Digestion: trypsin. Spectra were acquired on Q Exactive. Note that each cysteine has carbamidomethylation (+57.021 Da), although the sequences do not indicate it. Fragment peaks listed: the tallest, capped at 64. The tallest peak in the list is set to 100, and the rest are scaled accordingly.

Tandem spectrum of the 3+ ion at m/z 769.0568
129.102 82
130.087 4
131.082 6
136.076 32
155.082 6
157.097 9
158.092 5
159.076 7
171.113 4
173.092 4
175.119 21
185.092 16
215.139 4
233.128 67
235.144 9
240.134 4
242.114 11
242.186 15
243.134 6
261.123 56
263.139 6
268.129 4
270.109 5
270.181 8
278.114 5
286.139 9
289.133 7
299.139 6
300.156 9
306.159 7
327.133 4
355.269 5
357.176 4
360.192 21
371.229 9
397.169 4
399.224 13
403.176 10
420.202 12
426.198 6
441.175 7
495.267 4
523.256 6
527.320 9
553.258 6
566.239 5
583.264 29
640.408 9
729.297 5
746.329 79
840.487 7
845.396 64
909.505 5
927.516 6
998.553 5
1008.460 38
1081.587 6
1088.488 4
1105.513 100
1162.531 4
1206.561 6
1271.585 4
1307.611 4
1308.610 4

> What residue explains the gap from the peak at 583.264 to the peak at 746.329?
Taking the difference yields 163.065, in agreement with tyrosine (Y), residue mass 163.063.

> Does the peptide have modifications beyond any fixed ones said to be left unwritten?
The answer is no.

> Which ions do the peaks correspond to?
175.119 (y1); 306.159 (y2); 420.202 (y3); 583.264 (y4); 746.329 (y5); 845.396 (y6); 1008.460 (y7); 1105.513 (y8); 553.258 (y8 2+); 1206.561 (y9); 1307.611 (y10); 242.186 (b2); 355.269 (b3); 640.408 (b6); 840.487 (b8); 927.516 (b9); 998.553 (b10); 158.092 (y1-NH3); 289.133 (y2-NH3); 403.176 (y3-NH3); 566.239 (y4-NH3); 729.297 (y5-NH3); 1088.488 (y8-NH3); 909.505 (b9-H2O); 1081.587 (b11-H2O); 129.102 (internal GV-CO); 131.082 (internal AS-CO); 155.082 (internal AT-H2O); 157.097 (internal GV); 159.076 (internal AS); 173.092 (internal AT); 215.139 (internal LE-CO); 233.128 (internal PY-CO); 235.144 (internal YV-CO); 243.134 (internal LE); 261.123 (internal PY); 263.139 (internal YV); 268.129 (internal EGV-H2O); 278.114 (internal YN); 286.139 (internal EGV); 299.139 (internal YY-CO); 300.156 (internal LEG); 327.133 (internal YY); 357.176 (internal GVEA); 360.192 (internal PYV); 371.229 (internal KLE); 399.224 (internal LEGV); 441.175 (internal YYN); 523.256 (internal PYVY); 136.076 (Y immonium); 1308.610 (y10 M+1)

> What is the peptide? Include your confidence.
* IKLEGVEASATTPYVYYNMR: confident

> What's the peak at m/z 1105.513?
Peak at m/z 1105.513, assigned y8: the last 8 residues (PYVYYNMR), charge 1+.

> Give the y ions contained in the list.
y1, y2, y3, y4, y5, y6, y7, y8, y9 and y10.